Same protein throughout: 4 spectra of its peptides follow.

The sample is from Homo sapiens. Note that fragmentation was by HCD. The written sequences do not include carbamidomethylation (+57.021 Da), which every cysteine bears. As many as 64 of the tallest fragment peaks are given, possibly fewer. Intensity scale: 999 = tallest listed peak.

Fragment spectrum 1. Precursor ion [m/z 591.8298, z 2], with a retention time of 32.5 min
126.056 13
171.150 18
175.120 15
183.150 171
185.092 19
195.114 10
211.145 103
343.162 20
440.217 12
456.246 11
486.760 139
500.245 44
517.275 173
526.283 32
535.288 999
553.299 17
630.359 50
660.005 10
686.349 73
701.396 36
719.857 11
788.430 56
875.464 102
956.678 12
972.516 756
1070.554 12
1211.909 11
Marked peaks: 175.12 (y1 +R), 517.28 (y5), 630.36 (y6 +L), 701.40 (y7 +A), 788.43 (y8 +S), 875.46 (y9 +S), 972.52 (y10 +P), 486.76 (y10++), 535.29 (y11++ +P), 211.15 (b2 +LP), 553.30 (b6), 500.25 (y5-NH3), 526.28 (y11-H2O++), 183.15 (a2), 185.09 (int. PS), 195.11 (int. PP), 343.16 (int. PSSA), 440.22 (int. PPSSA), 456.25 (int. PSSAL)
Putative peptide: LPPSSALPSGTR
ID confidence: 99%
Could also be: none in contention

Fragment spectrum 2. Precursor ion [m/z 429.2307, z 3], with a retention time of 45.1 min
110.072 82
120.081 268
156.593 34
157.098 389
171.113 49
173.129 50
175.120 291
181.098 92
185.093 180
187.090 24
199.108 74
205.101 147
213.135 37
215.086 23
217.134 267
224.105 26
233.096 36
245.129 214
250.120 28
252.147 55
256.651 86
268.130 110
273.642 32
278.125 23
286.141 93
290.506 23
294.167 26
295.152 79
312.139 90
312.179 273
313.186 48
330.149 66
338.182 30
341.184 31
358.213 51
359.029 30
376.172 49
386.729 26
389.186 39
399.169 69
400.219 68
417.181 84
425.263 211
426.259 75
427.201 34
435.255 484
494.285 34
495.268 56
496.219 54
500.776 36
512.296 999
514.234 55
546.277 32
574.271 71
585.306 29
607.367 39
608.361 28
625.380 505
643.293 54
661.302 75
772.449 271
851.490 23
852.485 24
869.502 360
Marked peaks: 175.12 (y1 +R), 312.18 (y2 +H), 156.59 (y2++), 425.26 (y3 +L), 213.14 (y3++), 512.30 (y4 +S), 256.65 (y4++), 625.38 (y5 +L), 772.45 (y6 +F), 386.73 (y6++), 869.50 (y7 +P), 435.26 (y7++), 500.78 (y8++ +M), 400.22 (y10+++ +PT), 185.09 (b2 +SP), 286.14 (b3 +T), 417.18 (b4 +M), 514.23 (b5 +P), 661.30 (b6 +F), 294.17 (y2-H2O), 295.15 (y2-NH3), 494.29 (y4-H2O), 495.27 (y4-NH3), 607.37 (y5-H2O), 851.49 (y7-H2O), 268.13 (b3-H2O), 399.17 (b4-H2O), 496.22 (b5-H2O), 643.29 (b6-H2O), 157.10 (a2), 389.19 (a4), 171.11 (int. PT-CO), 181.10 (int. PT-H2O), 199.11 (int. PT), 205.10 (int. TM-CO), 215.09 (int. TM-H2O), 217.13 (int. PF-CO), 233.10 (int. TM), 245.13 (int. PF), 312.14 (int. PTM-H2O), 330.15 (int. PTM), 338.18 (int. SLH), 358.21 (int. PFL), 376.17 (int. MPF), 427.20 (int. PTMP), 574.27 (int. PTMPF), 110.07 (H immonium), 120.08 (F immonium)
Putative peptide: SPTMPFLSLHR
ID confidence: 99%
Could also be: none in contention

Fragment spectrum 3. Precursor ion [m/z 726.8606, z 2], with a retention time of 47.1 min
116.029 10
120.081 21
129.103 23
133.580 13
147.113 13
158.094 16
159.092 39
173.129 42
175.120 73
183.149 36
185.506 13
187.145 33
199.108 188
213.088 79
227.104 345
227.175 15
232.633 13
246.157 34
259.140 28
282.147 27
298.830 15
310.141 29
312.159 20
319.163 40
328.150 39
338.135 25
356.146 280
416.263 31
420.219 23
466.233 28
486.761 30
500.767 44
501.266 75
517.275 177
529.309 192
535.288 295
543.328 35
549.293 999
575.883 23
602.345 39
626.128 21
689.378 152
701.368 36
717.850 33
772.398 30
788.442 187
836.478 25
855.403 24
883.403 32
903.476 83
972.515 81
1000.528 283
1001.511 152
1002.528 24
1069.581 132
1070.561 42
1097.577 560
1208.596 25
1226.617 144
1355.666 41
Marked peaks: 175.12 (y1 +R), 246.16 (y2 +A), 416.26 (y4 +AV), 602.35 (y5 +W), 689.38 (y6 +S), 788.44 (y7 +V), 903.48 (y8 +D), 1000.53 (y9 +P), 500.77 (y9++), 1097.58 (y10 +P), 549.29 (y10++), 1226.62 (y11 +E), 1355.67 (y12 +E), 227.10 (b2 +PE), 356.15 (b3 +E), 158.09 (y1-NH3), 338.14 (b3-H2O), 199.11 (a2), 328.15 (a3), 717.85 (p-H2O++), 213.09 (int. PD), 310.14 (int. PPD), 312.16 (int. PDV), 159.09 (W immonium)
Putative peptide: PEEPPDVSWAVAR
ID confidence: 99%
Could also be: none in contention

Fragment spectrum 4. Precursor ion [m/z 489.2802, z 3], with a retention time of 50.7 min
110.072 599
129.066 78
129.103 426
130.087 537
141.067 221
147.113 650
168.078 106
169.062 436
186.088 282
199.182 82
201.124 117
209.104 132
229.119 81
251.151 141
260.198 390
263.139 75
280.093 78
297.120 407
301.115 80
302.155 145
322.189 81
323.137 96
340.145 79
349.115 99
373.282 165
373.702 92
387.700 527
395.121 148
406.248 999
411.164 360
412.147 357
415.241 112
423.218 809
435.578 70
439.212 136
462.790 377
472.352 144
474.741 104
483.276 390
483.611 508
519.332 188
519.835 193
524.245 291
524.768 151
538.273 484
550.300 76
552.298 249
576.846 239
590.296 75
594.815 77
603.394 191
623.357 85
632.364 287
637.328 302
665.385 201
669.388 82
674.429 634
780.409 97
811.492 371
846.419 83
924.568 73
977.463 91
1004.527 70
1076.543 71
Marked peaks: 147.11 (y1 +K), 260.20 (y2 +L), 373.28 (y3 +L), 472.35 (y4 +V), 603.39 (y5 +M), 674.43 (y6 +A), 811.49 (y7 +H), 406.25 (y7++), 924.57 (y8 +L), 462.79 (y8++), 519.33 (y9++ +L), 576.85 (y10++ +D), 669.39 (y12++ +GQ), 186.09 (b2 +QG), 129.10 (y1-H2O), 130.09 (y1-NH3), 632.36 (y11-NH3++), 168.08 (b2-H2O), 169.06 (b2-NH3), 297.12 (b3-NH3), 411.16 (b4-H2O), 412.15 (b4-NH3), 524.25 (b5-H2O), 637.33 (b6-H2O), 387.70 (b7-H2O++), 846.42 (b8-NH3), 423.22 (b8-H2O++), 977.46 (b9-NH3), 538.27 (b10-H2O++), 594.82 (b11-H2O++), 483.28 (p-H2O+++), 201.12 (int. DL-CO), 209.10 (int. HA), 229.12 (int. DL), 251.15 (int. LH), 301.12 (int. GQD), 302.16 (int. AMV), 322.19 (int. LHA), 340.15 (int. HAM), 415.24 (int. AMVL), 439.21 (int. HAMV), 110.07 (H immonium), 483.61 (p-H2O+++ isotope), 519.84 (y9++ isotope)
Putative peptide: QGQDLLHAMVLLK
ID confidence: 99%
Could also be: none in contention

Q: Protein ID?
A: TIR domain-containing adapter molecule 1 (TICAM1, Q8IUC6).

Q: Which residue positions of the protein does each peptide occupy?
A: QGQDLLHAMVLLK (38-50), PEEPPDVSWAVAR (86-98), LPPSSALPSGTR (165-176), SPTMPFLSLHR (212-222).

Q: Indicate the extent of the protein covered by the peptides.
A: 49 of 712 residues; coverage 7%.